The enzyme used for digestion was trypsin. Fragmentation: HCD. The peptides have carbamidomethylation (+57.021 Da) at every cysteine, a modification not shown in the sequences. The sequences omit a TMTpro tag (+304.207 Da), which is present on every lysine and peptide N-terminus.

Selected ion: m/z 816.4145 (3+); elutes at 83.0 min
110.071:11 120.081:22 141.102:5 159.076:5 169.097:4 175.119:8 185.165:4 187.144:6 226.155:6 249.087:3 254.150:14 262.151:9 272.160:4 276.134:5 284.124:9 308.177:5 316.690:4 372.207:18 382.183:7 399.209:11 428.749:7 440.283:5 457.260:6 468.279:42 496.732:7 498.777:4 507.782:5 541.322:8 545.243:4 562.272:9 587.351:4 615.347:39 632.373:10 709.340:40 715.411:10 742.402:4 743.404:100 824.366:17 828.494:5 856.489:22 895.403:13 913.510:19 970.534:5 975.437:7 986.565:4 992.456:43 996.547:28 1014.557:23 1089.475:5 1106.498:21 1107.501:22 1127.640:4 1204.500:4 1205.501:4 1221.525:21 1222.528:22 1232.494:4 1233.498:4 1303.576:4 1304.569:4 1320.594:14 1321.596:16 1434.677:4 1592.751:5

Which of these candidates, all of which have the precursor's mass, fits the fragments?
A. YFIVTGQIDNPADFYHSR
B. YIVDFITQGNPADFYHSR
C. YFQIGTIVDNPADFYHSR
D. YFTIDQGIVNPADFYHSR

Choice C, YFQIGTIVDNPADFYHSR.

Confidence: secure, 99%
Annotated peaks: 110.07 -> immonium H, 120.08 -> immonium F, 141.10 -> internal-PA-CO, 159.08 -> internal-GT, 169.10 -> internal-PA, 175.12 -> y1, 254.15 -> internal-IGT-H2O, 262.15 -> y2, 272.16 -> internal-IGT, 276.13 -> internal-FQ, 284.12 -> internal-PAD, 382.18 -> y3-NH3, 399.21 -> y3, 440.28 -> a1, 468.28 -> b1, 496.73 -> y8²⁺, 545.24 -> y4-NH3, 562.27 -> y4, 587.35 -> a2, 615.35 -> b2, 709.34 -> y5, 715.41 -> a3, 743.40 -> b3, 824.37 -> y6, 828.49 -> a4, 856.49 -> b4, 895.40 -> y7, 913.51 -> b5, 975.44 -> y8-NH3, 986.57 -> a6, 992.46 -> y8, 996.55 -> b6-H2O, 1014.56 -> b6, 1089.48 -> y9-NH3, 1106.50 -> y9, 1107.50 -> y9 isotope, 1127.64 -> b7, 1204.50 -> y10-NH3, 1205.50 -> y10-NH3 isotope, 1221.53 -> y10, 1222.53 -> y10 isotope, 1303.58 -> y11-NH3, 1304.57 -> y11-NH3 isotope, 1320.59 -> y11, 1321.60 -> y11 isotope